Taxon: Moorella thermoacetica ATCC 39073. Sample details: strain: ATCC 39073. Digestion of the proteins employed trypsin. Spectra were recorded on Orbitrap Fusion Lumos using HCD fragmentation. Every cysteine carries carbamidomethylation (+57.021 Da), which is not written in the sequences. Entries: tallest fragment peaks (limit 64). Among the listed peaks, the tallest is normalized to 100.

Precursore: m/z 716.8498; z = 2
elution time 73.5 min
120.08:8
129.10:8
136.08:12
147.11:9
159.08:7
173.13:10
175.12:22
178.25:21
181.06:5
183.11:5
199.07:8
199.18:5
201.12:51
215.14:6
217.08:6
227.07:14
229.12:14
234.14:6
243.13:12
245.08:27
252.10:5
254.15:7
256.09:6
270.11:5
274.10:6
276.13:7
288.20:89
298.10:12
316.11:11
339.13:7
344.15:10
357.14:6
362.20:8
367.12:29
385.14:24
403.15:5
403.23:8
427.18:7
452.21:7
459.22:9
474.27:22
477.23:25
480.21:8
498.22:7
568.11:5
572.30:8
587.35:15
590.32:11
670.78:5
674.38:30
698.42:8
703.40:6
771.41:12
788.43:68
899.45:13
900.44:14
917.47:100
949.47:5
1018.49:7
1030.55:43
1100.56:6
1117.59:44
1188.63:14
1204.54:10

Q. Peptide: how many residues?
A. 13 residues long.

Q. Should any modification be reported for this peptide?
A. The answer is no.

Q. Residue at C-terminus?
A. It is arginine (R).

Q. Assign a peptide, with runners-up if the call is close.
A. EDASLENSIADLR (0.99)

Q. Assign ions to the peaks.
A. int(AS) (159.08), int(SL-CO) (173.13), y_1+ (175.12), int(SL-H2O) (183.11), int(SL) (201.12), int(LE-CO) (215.14), a_2+ (217.08), b_2-H2O+ (227.07), int(DL) (229.12), int(LE) (243.13), b_2+ (245.08), int(DAS-H2O) (256.09), int(DAS) (274.10), y_2+ (288.20), b_3-H2O+ (298.10), b_3+ (316.11), b_4-H2O+ (385.14), b_4+ (403.15), y_3+ (403.23), y_4+ (474.27), b_5-H2O+ (498.22), y_5+ (587.35), y_6+ (674.38), y_7-NH3+ (771.41), y_7+ (788.43), y_8-H2O+ (899.45), y_8-NH3+ (900.44), y_8+ (917.47), y_9+ (1030.55), y_10-NH3+ (1100.56), y_10+ (1117.59), y_11+ (1188.63)

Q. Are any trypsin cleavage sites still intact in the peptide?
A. None present.

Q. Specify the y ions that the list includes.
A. y1, y2, y3, y4, y5, y6, y7, y8, y9, y10 and y11.

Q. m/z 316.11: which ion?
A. m/z 316.11, ion b_3+, the first 3 residues (EDA), charge 1+.

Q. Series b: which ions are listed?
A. b2, b3 and b4.